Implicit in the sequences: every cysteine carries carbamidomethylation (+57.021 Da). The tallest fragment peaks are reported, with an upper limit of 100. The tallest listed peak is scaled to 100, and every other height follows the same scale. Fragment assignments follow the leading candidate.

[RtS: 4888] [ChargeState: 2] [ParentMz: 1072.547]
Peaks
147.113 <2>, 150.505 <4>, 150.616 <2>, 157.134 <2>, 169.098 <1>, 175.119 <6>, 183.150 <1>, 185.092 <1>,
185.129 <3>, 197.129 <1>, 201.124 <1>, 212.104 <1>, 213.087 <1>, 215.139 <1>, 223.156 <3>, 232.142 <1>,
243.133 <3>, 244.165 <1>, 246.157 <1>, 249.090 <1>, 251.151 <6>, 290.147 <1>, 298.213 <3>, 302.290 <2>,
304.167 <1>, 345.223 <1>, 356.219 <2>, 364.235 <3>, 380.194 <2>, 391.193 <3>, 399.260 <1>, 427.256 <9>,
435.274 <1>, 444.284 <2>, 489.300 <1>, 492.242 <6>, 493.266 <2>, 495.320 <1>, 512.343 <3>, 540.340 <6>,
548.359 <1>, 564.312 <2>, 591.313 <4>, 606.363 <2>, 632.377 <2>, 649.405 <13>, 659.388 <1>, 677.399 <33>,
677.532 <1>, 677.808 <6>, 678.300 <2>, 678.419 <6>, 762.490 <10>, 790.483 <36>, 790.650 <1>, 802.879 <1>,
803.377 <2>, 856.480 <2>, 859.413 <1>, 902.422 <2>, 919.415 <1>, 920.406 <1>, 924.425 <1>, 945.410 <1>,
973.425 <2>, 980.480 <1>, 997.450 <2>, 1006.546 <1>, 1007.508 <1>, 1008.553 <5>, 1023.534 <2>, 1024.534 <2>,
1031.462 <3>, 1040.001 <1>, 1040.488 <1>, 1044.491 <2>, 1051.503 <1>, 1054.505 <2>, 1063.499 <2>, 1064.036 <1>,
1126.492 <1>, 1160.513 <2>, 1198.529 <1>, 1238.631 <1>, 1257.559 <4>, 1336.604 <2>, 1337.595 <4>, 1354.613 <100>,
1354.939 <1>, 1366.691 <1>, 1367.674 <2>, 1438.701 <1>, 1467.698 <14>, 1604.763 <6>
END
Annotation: y1 175.119 | y2 246.157 | y7 902.422 | y8 1031.462 | y9 1160.513 | y10 1257.559 | y11 1354.613 | y11 2+ 677.808 | y12 1467.698 | y13 1604.763 | y13 2+ 802.879 | y16 2+ 980.480 | b2 185.129 | b3 298.213 | b4 427.256 | b5 540.340 | b6 677.399 | b7 790.483 | y11-H2O 1336.604 | y11-NH3 1337.595 | b6-H2O 659.388 | a2 157.134 | a4 399.260 | a5 512.343 | a6 649.405 | a7 762.490 | precursor-NH3 2+ 1064.036 | int(LE-CO) 215.139 | int(LH-CO) 223.156 | int(LE) 243.133 | int(LH) 251.151 | int(LLE) 356.219 | int(LHL) 364.235 | int(ELH) 380.194 | y13 2+ M+1 803.377
Candidates, best first:
  ALLELHLPPEEMYQSFAR (very high, 99%)
Chemical formula: C98H150N24O28S
Calculated monoisotopic mass: 2143.0772 Da
Intensity explained: 74%
Cleavages seen: 12 of 17
Organism: Ectocarpus siliculosus
Observed mass: 2143.079 Da
Stretches of unproven order: A1-L2, M12-F16

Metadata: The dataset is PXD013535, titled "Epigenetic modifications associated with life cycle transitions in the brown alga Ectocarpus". The sample comes from Ectocarpus siliculosus. The study surveys histone post-translational modifications in the brown alga Ectocarpus by mass spectrometry of gel-purified histones. It combines this census with ChIP-seq and RNA-seq of sporophyte and gametophyte generations to relate histone marks to generation-biased gene expression. The deposited runs are identification runs. Recorded for this sample: strain: Ec32; material: histones from isolated nuclei; extract: acid-extracted histones, SDS-PAGE gel band, protease digest. The proteins underwent trypsin digestion. MS/MS on Q Exactive HF-X, fragmentation by HCD.